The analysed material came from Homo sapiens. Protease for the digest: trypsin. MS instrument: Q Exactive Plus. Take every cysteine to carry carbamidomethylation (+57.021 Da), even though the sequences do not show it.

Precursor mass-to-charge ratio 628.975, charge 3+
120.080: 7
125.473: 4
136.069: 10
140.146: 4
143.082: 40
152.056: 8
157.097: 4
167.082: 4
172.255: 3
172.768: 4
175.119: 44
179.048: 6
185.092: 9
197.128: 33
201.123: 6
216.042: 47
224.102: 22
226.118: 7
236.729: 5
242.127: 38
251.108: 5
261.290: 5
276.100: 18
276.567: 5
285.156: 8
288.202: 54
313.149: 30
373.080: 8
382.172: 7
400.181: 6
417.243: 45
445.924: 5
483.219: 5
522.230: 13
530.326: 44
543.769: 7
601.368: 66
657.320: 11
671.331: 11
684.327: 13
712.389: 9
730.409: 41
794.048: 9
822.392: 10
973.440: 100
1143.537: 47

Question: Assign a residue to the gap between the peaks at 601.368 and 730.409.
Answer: Observed 129.041, residue mass 129.043, matched to glutamate (E).

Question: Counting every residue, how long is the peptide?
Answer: Residues: 18.

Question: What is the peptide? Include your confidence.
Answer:
1) AAVPSGASTGIY[Phospho]EALELR (confidence 99%)

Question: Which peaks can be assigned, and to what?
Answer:
b2 143.082
internal PS-CO 157.097
internal PS-H2O 167.082
y1 175.119
internal PS 185.092
internal VP 197.128
Imm-Y(ph) 216.042
y2 288.202
internal PSGA 313.149
internal Y[Phospho]E 373.080
internal PSGAS 400.181
y3 417.243
y4 530.326
y8^2 543.769
y5 601.368
y11-H2O^2 657.320
y6-H2O 712.389
y6 730.409
y15^2 822.392
y7 973.440
y9 1143.537